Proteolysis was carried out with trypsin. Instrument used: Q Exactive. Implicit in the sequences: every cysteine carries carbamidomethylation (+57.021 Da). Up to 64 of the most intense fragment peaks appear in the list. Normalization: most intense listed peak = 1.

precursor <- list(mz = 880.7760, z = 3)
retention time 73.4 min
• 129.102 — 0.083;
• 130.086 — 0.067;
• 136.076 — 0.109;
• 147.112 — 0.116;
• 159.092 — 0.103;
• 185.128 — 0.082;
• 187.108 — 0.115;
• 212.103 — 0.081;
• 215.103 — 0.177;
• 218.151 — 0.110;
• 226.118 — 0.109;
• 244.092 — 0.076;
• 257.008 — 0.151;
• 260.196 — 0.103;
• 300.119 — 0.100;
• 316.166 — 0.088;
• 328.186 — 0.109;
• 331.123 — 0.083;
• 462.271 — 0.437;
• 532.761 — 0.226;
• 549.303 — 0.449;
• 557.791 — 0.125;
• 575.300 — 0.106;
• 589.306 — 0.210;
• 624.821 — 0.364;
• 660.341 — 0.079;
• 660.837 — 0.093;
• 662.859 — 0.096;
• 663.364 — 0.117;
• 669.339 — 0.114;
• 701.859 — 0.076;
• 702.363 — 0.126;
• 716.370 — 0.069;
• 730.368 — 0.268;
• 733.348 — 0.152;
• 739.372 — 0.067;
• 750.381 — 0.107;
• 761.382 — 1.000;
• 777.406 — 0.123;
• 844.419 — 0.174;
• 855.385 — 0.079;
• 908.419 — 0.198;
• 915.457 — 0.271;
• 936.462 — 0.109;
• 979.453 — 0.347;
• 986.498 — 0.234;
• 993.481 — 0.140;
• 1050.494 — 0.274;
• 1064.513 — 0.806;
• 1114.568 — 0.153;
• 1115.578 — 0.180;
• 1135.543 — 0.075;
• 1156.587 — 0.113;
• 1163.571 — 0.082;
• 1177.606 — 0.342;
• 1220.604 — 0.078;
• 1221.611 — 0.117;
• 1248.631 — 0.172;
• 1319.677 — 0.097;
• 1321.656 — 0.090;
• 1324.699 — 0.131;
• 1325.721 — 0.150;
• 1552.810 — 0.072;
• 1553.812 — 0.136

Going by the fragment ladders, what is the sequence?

The precursor ion at m/z 880.7760 carries charge 3+, so its neutral mass is 2639.306 Da.

With water plus a proton (19.018) as the starting point, the y ladder from the C-terminus reads:
y1 147.112: +128.094 = K
y2 218.151: +71.039 = A
y4 462.271: +244.120 = perhaps F + P, or L/I + M (order unknown)
y5 549.303: +87.032 = S
y7 761.382: +212.079 = perhaps D + P (order unknown)
y8 908.419: +147.037 = M(+15.99)
y9 979.453: +71.034 = A
y10 1050.494: +71.041 = A
y11 1163.571: +113.077 = L/I
y12 1220.604: +57.033 = G
y13 1321.656: +101.052 = T
The whole peptide (MH+) lies 1318.66 above the last y ion, matching a gap, left open

b ladder (N-terminus first), start = proton (1.007):
b2 215.103: +214.096 = perhaps D + V (order unknown)
b3 328.186: +113.083 = L/I
b 750.381: +422.195 = a gap, left open
b 936.462: +186.081 = W
b 993.481: +57.019 = G
b 1064.513: +71.032 = A
b 1177.606: +113.093 = L/I
b 1248.631: +71.025 = A
b 1319.677: +71.046 = A

The steps fix {214.096}L{422.195}WGALAATGLAAM(+15.99){212.079}S{244.120}AK, where a mass stands for residues that they leave open. Read L as L or I.

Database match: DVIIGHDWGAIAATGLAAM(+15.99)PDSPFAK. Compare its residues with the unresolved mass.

214.096 = DV (calculated 214.095)
422.195 = IGHD (calculated 422.191)
212.079 = PD (calculated 212.080)
244.120 = PF (calculated 244.121)
Total: 2639.305 Da calculated, 2639.306 Da from the precursor.

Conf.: 99%
Ions assigned:
- 147.11: y1
- 218.15: y2
- 462.27: y4
- 549.30: y5
- 761.38: y7
- 908.42: y8
- 979.45: y9
- 1050.49: y10
- 1163.57: y11
- 1220.60: y12
- 1321.66: y13
- 215.10: b2
- 328.19: b3
- 750.38: b7
- 936.46: b8
- 993.48: b9
- 1064.51: b10
- 532.76: b10++
- 1177.61: b11
- 589.31: b11++
- 1248.63: b12
- 624.82: b12++
- 1319.68: b13
- 660.34: b13++
- 739.37: b15++
- 129.10: y1-H2O
- 130.09: y1-NH3
- 915.46: y9-CH4SO
- 986.50: y10-CH4SO
- 1156.59: y12-CH4SO
- 844.42: y18-NH3++
- 701.86: b14-H2O++
- 730.37: b15-H2O++
- 187.11: a2
- 185.13: internal AI
- 300.12: internal PDS
- 316.17: internal PFA
- 159.09: Imm-W
- 660.84: b13++ 13C
- 702.36: b14-H2O++ 13C